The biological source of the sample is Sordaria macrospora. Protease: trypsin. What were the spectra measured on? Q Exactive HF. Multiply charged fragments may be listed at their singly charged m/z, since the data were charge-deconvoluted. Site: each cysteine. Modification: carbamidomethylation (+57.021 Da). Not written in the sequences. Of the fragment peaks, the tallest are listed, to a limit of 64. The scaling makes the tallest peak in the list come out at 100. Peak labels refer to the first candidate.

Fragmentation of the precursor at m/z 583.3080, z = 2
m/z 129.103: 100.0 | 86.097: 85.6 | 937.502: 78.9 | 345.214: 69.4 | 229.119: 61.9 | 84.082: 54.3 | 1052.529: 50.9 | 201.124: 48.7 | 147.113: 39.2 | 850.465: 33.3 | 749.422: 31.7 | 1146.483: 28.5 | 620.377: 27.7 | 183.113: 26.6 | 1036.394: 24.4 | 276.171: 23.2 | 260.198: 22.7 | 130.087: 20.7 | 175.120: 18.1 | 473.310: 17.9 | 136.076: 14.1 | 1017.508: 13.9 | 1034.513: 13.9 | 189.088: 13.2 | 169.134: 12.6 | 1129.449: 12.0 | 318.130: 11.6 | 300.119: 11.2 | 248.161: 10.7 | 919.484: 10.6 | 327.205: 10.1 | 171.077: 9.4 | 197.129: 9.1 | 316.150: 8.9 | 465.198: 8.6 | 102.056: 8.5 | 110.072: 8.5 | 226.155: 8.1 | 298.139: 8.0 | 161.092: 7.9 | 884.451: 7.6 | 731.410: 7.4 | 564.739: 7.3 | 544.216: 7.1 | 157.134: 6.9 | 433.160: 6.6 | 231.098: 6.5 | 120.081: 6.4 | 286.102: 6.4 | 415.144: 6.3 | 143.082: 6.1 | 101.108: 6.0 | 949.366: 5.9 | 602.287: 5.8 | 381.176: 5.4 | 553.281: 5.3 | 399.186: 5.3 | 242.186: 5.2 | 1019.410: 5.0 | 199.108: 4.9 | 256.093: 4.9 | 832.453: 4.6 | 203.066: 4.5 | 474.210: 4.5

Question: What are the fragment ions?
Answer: 147.11 y1 +K, 248.16 y2 +T, 345.21 y3 +P, 473.31 y4 +K, 620.38 y5 +F, 749.42 y6 +E, 850.47 y7 +T, 937.50 y8 +S, 1052.53 y9 +D, 229.12 b2 +LD, 316.15 b3 +S, 129.10 y1-H2O, 130.09 y1-NH3, 327.21 y3-H2O, 731.41 y6-H2O, 832.45 y7-H2O, 919.48 y8-H2O, 1034.51 y9-H2O, 298.14 b3-H2O, 399.19 b4-H2O, 201.12 a2, 161.09 internal ST-CO, 171.08 internal ST-H2O, 189.09 internal ST, 199.11 internal PT, 203.07 internal DS, 226.16 internal KP, 231.10 internal TE, 276.17 internal FK, 300.12 internal STE-H2O, 318.13 internal STE, 433.16 internal DSTE, 465.20 internal STEF, 84.08 imm(K-NH3), 86.10 imm(L/I), 101.11 imm(K), 102.06 imm(E), 120.08 imm(F)

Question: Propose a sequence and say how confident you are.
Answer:
- LDSTEFKPTK: 99%

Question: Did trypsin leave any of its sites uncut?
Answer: None were missed.

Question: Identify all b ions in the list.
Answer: b2 and b3.

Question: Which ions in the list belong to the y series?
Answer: y1, y2, y3, y4, y5, y6, y7, y8 and y9.